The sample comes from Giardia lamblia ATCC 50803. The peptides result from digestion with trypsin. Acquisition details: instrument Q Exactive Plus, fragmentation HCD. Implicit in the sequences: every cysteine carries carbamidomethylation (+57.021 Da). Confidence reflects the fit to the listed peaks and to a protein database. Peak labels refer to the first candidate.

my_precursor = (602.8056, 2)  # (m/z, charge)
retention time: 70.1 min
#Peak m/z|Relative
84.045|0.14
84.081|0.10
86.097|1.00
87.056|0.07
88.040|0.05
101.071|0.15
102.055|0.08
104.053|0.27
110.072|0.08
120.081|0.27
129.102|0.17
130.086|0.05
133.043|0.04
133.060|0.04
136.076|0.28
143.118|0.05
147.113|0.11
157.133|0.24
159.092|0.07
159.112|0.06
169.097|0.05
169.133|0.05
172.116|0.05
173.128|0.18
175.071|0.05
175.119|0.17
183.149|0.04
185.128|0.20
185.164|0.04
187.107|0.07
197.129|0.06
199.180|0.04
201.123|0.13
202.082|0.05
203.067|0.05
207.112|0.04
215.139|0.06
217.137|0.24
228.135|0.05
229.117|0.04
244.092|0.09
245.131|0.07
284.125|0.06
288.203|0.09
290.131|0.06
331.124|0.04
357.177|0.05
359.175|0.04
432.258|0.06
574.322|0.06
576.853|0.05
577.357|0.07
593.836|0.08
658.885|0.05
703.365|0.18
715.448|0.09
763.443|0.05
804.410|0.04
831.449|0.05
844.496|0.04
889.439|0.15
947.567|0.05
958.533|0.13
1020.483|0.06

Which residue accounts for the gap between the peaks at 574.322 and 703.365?
The gap amounts to 129.043; the matching residue is glutamate (E) at residue mass 129.043.

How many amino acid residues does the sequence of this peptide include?
The peptide has 10 residues.

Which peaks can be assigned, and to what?
147.113: y1 +K, 574.322: y5, 703.365: y6 +E, 889.439: y7 +W, 1020.483: y8 +M, 185.128: b2 +AL, 129.102: y1-H2O, 130.086: y1-NH3, 157.133: a2, 357.177: int DQL, 84.045: imm. E-H2O, 84.081: imm. K-NH3, 86.097: imm. L/I, 88.040: imm. D, 101.071: imm. Q, 102.055: imm. E, 104.053: imm. M, 159.092: imm. W

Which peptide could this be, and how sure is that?
ALMWEADQLK (confidence 99%)

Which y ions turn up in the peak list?
y1, y5, y6, y7 and y8.

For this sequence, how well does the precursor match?
The theoretical m/z is 602.8052, which gives an error of +0.7 ppm.